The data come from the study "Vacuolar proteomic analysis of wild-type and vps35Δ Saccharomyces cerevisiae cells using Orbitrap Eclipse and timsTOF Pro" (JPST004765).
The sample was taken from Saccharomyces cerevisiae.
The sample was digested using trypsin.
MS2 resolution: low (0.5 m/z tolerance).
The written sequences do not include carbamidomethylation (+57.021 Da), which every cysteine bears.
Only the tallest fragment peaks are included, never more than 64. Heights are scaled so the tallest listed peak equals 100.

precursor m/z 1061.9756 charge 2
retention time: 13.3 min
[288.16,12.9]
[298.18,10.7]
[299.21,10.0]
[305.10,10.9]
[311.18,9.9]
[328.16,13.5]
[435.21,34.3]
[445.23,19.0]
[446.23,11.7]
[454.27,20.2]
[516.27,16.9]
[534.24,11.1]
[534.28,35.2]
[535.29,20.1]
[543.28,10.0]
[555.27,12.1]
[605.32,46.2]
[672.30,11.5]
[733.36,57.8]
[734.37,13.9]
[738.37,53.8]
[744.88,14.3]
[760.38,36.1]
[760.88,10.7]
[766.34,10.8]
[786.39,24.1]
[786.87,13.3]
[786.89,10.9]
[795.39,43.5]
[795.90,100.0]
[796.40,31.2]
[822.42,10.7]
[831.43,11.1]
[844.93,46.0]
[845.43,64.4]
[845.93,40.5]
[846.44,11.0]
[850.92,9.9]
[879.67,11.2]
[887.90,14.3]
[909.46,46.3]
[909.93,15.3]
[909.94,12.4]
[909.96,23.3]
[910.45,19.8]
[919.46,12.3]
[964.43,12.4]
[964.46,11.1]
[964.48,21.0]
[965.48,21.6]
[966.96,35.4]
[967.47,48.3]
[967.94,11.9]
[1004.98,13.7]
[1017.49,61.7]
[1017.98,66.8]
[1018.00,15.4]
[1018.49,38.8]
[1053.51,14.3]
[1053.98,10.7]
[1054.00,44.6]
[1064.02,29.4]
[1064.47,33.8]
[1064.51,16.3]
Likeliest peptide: GETAIHEPEPEAEQAVEDTA (0.99)
Modifications: none | Elemental formula: C88H135N23O38 | Precursor error: +1.3 ppm | Share of listed intensity explained: 34% | Bonds covered: 9 of 19 | From protein: 30 kDa heat shock protein (HSP30, P25619) | Organism: Saccharomyces cerevisiae | Neutral mass: 2121.937 Da
Assignments: 435.21 -> y4; 534.28 -> y5 +V; 605.32 -> y6 +A; 733.36 -> y7 +Q; 288.16 -> b3 +GET; 738.37 -> b7; 964.48 -> b9 +PE; 795.39 -> b15(2+); 844.93 -> b16(2+) +V; 966.96 -> b18(2+) +ED; 1017.49 -> b19(2+) +T; 516.27 -> y5-18; 454.27 -> b5-18; 909.46 -> b17(2+) or y17-18(2+); 734.37 -> y7 M+1